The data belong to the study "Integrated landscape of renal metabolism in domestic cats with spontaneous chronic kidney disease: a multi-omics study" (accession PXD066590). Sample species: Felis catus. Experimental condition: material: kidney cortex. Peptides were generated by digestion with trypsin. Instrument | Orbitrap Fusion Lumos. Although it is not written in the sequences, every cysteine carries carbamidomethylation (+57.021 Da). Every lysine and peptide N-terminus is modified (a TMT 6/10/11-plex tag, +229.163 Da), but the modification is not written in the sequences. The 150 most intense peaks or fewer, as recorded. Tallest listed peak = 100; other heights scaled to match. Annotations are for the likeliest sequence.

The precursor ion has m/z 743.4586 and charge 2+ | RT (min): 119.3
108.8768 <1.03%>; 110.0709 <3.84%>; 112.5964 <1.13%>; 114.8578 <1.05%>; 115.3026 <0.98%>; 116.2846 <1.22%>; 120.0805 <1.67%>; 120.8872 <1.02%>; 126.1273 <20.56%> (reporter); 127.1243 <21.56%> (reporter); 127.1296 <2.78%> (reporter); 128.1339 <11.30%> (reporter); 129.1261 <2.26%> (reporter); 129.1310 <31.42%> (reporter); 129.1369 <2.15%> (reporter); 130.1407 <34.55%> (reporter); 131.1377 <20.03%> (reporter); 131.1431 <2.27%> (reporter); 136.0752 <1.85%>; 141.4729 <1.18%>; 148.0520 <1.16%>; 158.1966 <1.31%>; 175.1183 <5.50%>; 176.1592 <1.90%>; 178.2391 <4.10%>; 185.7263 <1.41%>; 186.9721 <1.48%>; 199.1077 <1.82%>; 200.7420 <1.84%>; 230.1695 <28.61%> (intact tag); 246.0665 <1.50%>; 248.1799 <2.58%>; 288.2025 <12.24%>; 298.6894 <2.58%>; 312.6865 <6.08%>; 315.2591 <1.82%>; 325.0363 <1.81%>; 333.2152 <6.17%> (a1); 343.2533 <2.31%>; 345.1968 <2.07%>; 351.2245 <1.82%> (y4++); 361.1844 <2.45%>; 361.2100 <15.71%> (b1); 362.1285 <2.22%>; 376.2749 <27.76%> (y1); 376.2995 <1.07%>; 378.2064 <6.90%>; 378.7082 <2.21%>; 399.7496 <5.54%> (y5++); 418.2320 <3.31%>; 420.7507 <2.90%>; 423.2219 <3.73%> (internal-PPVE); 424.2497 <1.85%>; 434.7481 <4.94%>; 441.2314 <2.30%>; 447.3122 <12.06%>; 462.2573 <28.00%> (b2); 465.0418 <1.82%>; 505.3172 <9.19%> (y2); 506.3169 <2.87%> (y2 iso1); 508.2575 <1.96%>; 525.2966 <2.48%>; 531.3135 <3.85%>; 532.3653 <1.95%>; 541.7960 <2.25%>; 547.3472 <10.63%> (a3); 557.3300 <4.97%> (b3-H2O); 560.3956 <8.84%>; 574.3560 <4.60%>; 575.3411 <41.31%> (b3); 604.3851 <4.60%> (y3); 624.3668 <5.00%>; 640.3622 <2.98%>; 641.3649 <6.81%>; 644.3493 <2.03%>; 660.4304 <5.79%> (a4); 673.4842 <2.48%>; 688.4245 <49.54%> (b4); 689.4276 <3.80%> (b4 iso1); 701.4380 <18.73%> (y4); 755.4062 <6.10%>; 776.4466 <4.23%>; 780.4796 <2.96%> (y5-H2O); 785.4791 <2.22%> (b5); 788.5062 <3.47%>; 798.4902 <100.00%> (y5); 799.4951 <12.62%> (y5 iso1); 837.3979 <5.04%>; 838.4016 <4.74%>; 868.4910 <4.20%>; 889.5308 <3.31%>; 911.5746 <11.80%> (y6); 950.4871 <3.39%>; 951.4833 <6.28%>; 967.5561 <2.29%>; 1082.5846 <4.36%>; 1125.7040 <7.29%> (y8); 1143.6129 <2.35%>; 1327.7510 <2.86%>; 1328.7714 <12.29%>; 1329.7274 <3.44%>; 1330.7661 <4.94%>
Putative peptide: MTILPPVEK
Estimated probability: 0.99
PTMs: only the fixed ones | Theoretical neutral mass: 1484.9042 Da | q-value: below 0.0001 | Protein's organism: Felis catus | Measured neutral mass: 1484.903 Da | Stretches of unproven order: none